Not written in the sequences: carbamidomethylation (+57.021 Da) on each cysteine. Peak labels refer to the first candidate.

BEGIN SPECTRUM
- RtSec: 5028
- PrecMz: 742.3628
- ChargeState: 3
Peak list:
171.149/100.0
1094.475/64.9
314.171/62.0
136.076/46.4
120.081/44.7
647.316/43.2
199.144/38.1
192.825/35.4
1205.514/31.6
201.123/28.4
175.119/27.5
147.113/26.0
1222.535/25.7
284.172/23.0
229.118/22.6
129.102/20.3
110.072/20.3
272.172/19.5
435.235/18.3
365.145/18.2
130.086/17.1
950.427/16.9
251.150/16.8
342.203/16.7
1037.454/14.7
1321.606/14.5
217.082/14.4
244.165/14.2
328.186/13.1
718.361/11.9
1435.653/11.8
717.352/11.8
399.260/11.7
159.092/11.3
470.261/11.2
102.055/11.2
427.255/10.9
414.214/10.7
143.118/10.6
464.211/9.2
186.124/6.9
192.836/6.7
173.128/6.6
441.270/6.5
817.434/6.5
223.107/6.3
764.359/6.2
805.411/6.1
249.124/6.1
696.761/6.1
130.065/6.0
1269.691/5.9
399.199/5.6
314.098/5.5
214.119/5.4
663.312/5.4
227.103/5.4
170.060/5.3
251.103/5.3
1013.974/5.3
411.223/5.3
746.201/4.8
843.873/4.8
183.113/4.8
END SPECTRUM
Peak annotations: imm E at 102.06 | imm H at 110.07 | y1-H2O at 129.10 | y1-NH3 at 130.09 | imm Y at 136.08 | y1 at 147.11 | a2 at 171.15 | internal-LS-CO at 173.13 | internal-LS-H2O at 183.11 | internal-NV-CO at 186.12 | b2 at 199.14 | internal-LS at 201.12 | internal-NV at 214.12 | internal-SY-CO at 223.11 | internal-DL at 229.12 | internal-SY at 251.10 | y2 at 284.17 | b3 at 314.17 | internal-VDL at 328.19 | internal-DLL at 342.20 | internal-SYN at 365.15 | y3 at 399.20 | a4 at 399.26 | b4 at 427.26 | internal-VDLL at 441.27 | internal-SYNV at 464.21 | y5 at 663.31 | y6 at 764.36 | y8 at 950.43 | y18^2+ at 1013.97 | y9 at 1037.45 | y10 at 1094.48 | y11-NH3 at 1205.51 | y11 at 1222.54 | y12 at 1321.61 | y13 at 1435.65
Proposed peptide: VVDLLSYNVQGSGETTYDHK
Estimated probability: 99%
Formula: C97H149N25O35
Monoisotopic mass: 2224.0648 Da
Mass error: +0.8 ppm
Backbone bonds with an ion: 14 of 19
Protein's organism: Homo sapiens
Order not fixed by the main ion series: L5-Y7, G13-E14, T16-Y17

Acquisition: Sampled organism(s): Homo sapiens. The sample: extract: depleted plasma, basic reversed-phase peptide fraction; fraction: 3. Fragmentation technique: HCD.